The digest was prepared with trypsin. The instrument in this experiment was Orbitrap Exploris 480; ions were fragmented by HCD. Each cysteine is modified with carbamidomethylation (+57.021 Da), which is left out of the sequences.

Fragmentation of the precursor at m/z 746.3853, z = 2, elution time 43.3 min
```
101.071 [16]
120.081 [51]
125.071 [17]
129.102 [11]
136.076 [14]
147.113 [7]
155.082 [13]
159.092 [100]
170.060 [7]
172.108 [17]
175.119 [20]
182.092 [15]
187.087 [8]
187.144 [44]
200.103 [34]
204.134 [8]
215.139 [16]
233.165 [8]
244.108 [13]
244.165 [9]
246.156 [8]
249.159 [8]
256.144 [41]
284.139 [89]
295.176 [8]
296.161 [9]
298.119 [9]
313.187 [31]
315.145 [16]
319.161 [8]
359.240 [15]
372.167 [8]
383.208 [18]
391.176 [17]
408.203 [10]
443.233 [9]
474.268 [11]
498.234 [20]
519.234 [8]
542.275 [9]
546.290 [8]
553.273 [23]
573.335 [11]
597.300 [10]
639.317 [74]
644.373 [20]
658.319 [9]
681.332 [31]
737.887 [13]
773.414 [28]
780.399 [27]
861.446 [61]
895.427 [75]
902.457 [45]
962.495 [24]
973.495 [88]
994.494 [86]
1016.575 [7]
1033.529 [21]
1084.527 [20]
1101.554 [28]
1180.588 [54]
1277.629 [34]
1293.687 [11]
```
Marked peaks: imm Q at 101.071 | imm Y at 136.076 | imm W at 159.092 | y1 at 175.119 | a2 at 187.144 | b2 at 215.139 | internal PWV at 383.208 | internal PWVD at 498.234 | y5 at 553.273 | internal PWVDV at 597.300 | y11(2+) at 639.317 | y6 at 681.332 | y7 at 780.399 | y8 at 895.427 | y9 at 994.494 | y11 at 1277.629
Top hit: TLPWVDVQGGTYR
Match probability: 99%
Mods: none
Formula: C68H102N18O20
Mass error: +2.9 ppm
Explained intensity: 38%
Backbone bonds with an ion: 7 of 12
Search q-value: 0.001
Protein: Cyclic nucleotide-binding domain-containing protein (C0Q91_08775, A0A126Y1U2)
Protein positions: 47-59
Species: Streptomyces albidoflavus
Residues the ladder does not order: T1-L2, P3-W4, G9-Y12
Likely also present: FGWQAEEAVDIAR/2 at m/z 746.37, with y2 at 246.156 | y3 at 359.240 | b3 at 391.176 | y4 at 474.268 | b4 at 519.234 | y5 at 573.335 | y6 at 644.373 | y7 at 773.414 | y8 at 902.457 | y9 at 973.495 | y10 at 1101.554